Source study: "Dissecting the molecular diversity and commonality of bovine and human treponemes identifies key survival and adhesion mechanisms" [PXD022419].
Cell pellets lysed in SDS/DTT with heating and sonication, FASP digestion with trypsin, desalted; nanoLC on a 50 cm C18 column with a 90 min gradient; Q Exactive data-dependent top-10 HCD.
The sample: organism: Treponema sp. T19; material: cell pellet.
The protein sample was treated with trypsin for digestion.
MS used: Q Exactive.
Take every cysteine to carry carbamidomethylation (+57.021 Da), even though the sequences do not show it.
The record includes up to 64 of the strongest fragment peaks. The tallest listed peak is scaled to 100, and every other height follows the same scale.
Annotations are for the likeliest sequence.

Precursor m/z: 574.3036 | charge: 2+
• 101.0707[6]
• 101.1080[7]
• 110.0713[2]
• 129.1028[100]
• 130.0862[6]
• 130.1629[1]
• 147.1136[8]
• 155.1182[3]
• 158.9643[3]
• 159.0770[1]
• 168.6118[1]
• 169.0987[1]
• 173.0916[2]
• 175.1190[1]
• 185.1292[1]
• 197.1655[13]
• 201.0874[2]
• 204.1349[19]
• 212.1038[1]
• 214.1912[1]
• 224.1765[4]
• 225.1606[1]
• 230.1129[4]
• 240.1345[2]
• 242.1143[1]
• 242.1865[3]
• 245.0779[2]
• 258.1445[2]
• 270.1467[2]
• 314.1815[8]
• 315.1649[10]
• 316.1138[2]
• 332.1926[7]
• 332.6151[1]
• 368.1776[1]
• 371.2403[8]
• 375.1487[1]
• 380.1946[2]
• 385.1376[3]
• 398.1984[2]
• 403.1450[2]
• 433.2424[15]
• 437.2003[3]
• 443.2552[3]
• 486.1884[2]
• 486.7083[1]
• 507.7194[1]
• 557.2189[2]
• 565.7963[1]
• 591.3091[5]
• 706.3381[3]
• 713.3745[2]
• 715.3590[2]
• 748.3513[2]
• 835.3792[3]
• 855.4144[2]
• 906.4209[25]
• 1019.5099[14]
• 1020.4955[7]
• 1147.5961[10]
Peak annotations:
- y1 +K, 147.1136
- y2 +G, 204.1349
- y3 +Q, 332.1926
- y4 +T, 433.2424
- y6 +SA, 591.3091
- y7 +D, 706.3381
- y8 +E, 835.3792
- y9 +A, 906.4209
- y10 +L, 1019.5099
- b2 +KL, 242.1865
- b7, 715.3590
- y1-H2O, 129.1028
- y1-NH3, 130.0862
- y3-H2O, 314.1815
- y3-NH3, 315.1649
- b2-H2O, 224.1765
- b2-NH3, 225.1606
- b5-H2O^2, 270.1467
- a1, 101.1080
- a2, 214.1912
- p-NH3^2, 565.7963
- p, 1147.5961
- int AED, 316.1138
- int DSAT, 375.1487
- int AEDS, 403.1450
- imm Q, 101.0707
Assignment: KLAEDSATQGK
How sure: very strong
Mods: none; Chemical formula: C47H82N14O19; Theoretical neutral mass: 1146.5881 Da; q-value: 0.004; Measured neutral mass: 1146.593 Da; Order taken from the database: S6-A7